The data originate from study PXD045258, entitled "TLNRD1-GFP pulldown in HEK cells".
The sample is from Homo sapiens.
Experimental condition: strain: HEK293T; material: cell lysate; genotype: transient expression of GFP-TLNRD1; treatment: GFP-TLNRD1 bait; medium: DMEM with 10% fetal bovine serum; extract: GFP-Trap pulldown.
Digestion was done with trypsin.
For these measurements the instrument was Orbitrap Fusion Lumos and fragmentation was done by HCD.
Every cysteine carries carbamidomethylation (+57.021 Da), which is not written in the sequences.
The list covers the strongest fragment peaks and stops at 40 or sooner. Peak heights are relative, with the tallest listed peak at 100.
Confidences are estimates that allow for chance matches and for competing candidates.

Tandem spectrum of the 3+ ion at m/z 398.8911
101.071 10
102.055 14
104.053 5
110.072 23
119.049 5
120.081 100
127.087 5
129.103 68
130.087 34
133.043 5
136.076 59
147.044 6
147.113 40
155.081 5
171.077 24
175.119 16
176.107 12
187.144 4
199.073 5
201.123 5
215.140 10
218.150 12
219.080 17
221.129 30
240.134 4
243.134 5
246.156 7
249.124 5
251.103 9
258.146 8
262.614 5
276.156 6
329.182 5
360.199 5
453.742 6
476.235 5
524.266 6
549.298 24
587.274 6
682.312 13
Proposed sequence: HDRDLLVGAAK
Estimated confidence: probable, 90%
Alternatives: none
Elemental formula: C51H87N17O16
Theoretical neutral mass: 1193.6517 Da
Error: -0.2 ppm
Share of listed intensity explained: 31%
Backbone bonds with an ion: 4 of 10
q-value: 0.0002
Observed mass: 1193.651 Da
Fragment matches:
101.071 10 unknown
102.055 14 unknown
104.053 5 unknown
110.072 23 imm. H
119.049 5 unknown
120.081 100 unknown
127.087 5 unknown
129.103 68 y1-H2O
130.087 34 y1-NH3
133.043 5 unknown
136.076 59 unknown
147.044 6 unknown
147.113 40 y1
155.081 5 unknown
171.077 24 unknown
175.119 16 unknown
176.107 12 unknown
187.144 4 unknown
199.073 5 unknown
201.123 5 y2-NH3
215.140 10 unknown
218.150 12 y2
219.080 17 unknown
221.129 30 unknown
240.134 4 unknown
243.134 5 unknown
246.156 7 unknown
249.124 5 unknown
251.103 9 unknown
258.146 8 unknown
262.614 5 b4^2
276.156 6 unknown
329.182 5 y4-NH3
360.199 5 unknown
453.742 6 b8^2
476.235 5 unknown
524.266 6 unknown
549.298 24 unknown
587.274 6 unknown
682.312 13 unknown